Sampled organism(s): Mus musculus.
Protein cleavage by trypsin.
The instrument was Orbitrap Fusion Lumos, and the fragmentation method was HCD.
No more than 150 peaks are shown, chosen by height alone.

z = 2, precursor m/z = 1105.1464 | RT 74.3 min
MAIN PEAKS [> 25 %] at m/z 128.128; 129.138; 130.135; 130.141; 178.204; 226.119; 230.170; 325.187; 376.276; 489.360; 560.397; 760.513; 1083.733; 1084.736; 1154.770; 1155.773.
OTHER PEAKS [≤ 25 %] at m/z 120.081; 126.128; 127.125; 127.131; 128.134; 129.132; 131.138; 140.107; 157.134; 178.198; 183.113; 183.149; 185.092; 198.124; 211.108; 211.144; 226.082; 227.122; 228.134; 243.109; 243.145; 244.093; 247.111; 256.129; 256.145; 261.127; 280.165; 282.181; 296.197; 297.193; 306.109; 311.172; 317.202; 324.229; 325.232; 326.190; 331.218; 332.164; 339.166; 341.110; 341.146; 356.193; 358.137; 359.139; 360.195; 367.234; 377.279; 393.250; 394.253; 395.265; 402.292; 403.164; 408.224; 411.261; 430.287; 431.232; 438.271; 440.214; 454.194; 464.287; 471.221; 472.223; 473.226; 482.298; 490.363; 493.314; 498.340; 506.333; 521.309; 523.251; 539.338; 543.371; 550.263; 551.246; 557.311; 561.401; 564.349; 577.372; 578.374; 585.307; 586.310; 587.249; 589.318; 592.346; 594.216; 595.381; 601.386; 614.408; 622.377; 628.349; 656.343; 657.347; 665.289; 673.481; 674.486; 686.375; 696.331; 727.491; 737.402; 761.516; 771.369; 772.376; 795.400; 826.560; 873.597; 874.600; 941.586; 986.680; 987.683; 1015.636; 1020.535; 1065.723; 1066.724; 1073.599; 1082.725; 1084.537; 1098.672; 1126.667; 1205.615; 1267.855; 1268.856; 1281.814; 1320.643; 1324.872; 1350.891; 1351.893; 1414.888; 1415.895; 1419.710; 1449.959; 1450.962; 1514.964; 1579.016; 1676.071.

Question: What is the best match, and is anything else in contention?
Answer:
  INQDPQVM[Oxidation]LAPLISIALK[TMT6plex] (prob. 0.99)

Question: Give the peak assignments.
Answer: 126.128 tag reporter, 127.125 tag reporter, 127.131 tag reporter, 128.128 tag reporter, 128.134 tag reporter, 129.132 tag reporter, 129.138 tag reporter, 130.135 tag reporter, 130.141 tag reporter, 131.138 tag reporter, 211.108 b2-NH3, 228.134 b2, 230.170 intact tag, 282.181 internal-LAP, 324.229 internal-PLI, 325.187 internal-PQV, 325.232 internal-PLI isotope, 326.190 internal-PQV isotope, 332.164 internal-M[Oxidation]LA, 339.166 b3-NH3, 341.146 internal-QDP, 356.193 b3, 358.137 internal-NQD, 359.139 internal-NQD isotope, 360.195 internal-VM[Oxidation]L, 376.276 y1, 377.279 y1 isotope, 395.265 internal-LAPL, 411.261 internal-PLIS, 431.232 internal-VM[Oxidation]LA, 440.214 internal-DPQV, 454.194 b4-NH3, 471.221 b4, 472.223 internal-PQVM[Oxidation], 473.226 internal-PQVM[Oxidation] isotope, 489.360 y2, 490.363 y2 isotope, 543.371 y3-NH3, 550.263 b5-H2O, 551.246 b5-NH3, 560.397 y3, 561.401 y3 isotope, 585.307 internal-PQVM[Oxidation]L, 586.310 internal-PQVM[Oxidation]L isotope, 595.381 internal-PLISIA, 656.343 internal-PQVM[Oxidation]LA, 657.347 internal-PQVM[Oxidation]LA isotope, 673.481 y4, 674.486 y4 isotope, 696.331 b6, 760.513 y5, 761.516 y5 isotope, 795.400 b7, 873.597 y6, 874.600 y6 isotope, 986.680 y7, 987.683 y7 isotope, 1065.723 y8-H2O, 1066.724 y8-H2O isotope, 1083.733 y8, 1084.736 y8 isotope, 1154.770 y9, 1155.773 y9 isotope, 1267.855 y10, 1268.856 y10 isotope, 1350.891 y11-CH4SO, 1351.893 y11-CH4SO isotope, 1414.888 y11, 1415.895 y11 isotope, 1449.959 y12-CH4SO, 1450.962 y12-CH4SO isotope